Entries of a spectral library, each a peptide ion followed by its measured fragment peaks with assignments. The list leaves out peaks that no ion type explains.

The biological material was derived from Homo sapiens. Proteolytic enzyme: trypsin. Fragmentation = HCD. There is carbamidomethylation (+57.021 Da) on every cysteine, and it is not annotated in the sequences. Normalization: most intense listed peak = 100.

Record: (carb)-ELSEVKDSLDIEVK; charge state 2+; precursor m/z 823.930
129.103  55 y1-H2O
130.087  27 y1-NH3
145.061  7 a1
147.113  44 y1
173.056  54 b1
183.113  8 LS-H2O internal
199.071  19 SE-H2O internal
201.124  11 LS internal
215.139  10 IE-CO internal
217.082  17 SE internal
228.171  21 y2-H2O
229.120  7 EV internal
243.134  11 IE internal
246.181  100 y2
258.144  5 a2
286.141  43 b2
316.150  5 SEV internal
355.161  43 b3-H2O
357.211  34 y3-H2O
373.172  5 b3
375.221  9 y3
484.205  55 b4-H2O
488.309  71 y4
502.217  18 b4
573.325  8 y10²⁺
601.281  5 b5
603.338  10 y5
672.359  11 y12-H2O²⁺
681.360  21 y12²⁺
737.902  9 y13²⁺
738.404  10 y13²⁺+i
803.444  35 y7
815.419  19 prec-NH3²⁺
900.468  28 y8-H2O
918.474  52 y8
1046.571  59 y9
1145.649  25 y10
1159.541  33 b10
1361.724  8 y12
Probability correct: 99%

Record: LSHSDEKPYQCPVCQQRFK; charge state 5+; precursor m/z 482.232
169.134  19 PV-CO internal
197.128  9 PV internal
225.098  28 SH internal
233.128  17 PY-CO internal
261.124  8 PY internal
320.171  5 b3-H2O
338.184  6 b3
354.857  10 y8³⁺
389.182  6 PYQ internal
395.856  6 b10³⁺
425.210  5 b4
427.158  5 SHSD internal
433.718  32 y6²⁺
450.284  5 y3
529.255  12 b9²⁺
531.780  100 y8²⁺
540.239  6 b5
578.345  13 y4
584.766  11 b10-NH3²⁺
593.282  14 b10²⁺
603.284  7 y9-NH3²⁺
611.794  17 y9²⁺
669.285  9 b6
673.292  10 b11²⁺
690.655  12 y16³⁺
706.403  19 y5
797.377  7 b7
805.879  10 y12²⁺
849.404  13 y6-NH3
866.429  56 y6
965.492  14 y7
Probability correct: 99%